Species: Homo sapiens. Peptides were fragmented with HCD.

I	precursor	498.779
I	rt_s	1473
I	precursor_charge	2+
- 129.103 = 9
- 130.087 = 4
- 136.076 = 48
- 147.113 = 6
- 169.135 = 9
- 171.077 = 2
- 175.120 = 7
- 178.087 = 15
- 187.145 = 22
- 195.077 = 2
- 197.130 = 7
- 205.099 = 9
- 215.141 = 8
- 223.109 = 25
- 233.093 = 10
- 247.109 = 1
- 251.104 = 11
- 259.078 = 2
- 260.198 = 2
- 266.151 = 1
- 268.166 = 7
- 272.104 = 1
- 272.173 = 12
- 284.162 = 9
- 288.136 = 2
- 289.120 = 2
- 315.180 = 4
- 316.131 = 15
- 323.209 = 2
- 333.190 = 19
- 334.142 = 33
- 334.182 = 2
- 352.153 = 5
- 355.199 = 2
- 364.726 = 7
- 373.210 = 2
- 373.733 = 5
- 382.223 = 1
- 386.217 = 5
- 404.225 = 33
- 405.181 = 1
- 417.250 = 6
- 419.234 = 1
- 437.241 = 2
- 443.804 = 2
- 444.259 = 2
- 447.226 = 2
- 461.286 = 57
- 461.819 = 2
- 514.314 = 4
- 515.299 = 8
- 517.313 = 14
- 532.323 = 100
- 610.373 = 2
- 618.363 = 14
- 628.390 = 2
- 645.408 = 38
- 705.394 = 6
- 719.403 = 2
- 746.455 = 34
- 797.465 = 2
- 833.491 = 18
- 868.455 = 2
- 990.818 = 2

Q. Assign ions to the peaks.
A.
y1 147.113
y4 461.286
y5 532.323
y6 645.408
y6++ 323.209
y7 746.455
y7++ 373.733
y8 833.491
y8++ 417.250
b2 251.104
b3 352.153
y1-H2O 129.103
y1-NH3 130.087
y4-NH3 444.259
y5-H2O 514.314
y5-NH3 515.299
y7-H2O++ 364.726
b2-H2O 233.093
b3-H2O 334.142
b4-H2O 447.226
a2 223.109
int. TL-CO 187.145
int. TL-H2O 197.130
int. TL 215.141
int. GTR 315.180
int. STLA 373.210
int. AGTR 386.217
immonium Y 136.076

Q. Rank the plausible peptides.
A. YSTLAGTRK
Certainty: confident
Not ruled out: n/a

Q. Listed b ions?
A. b2 and b3.

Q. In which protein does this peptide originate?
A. Electrogenic aspartate/glutamate antiporter SLC25A12, mitochondrial (SLC25A12, O75746), residues 236 to 244; number of other genes with the same peptide: 1.

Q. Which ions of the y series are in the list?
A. y1, y4, y5, y6, y7 and y8.

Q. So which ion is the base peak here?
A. m/z 532.323, ion y5, the last 5 residues (AGTRK), charge 1+.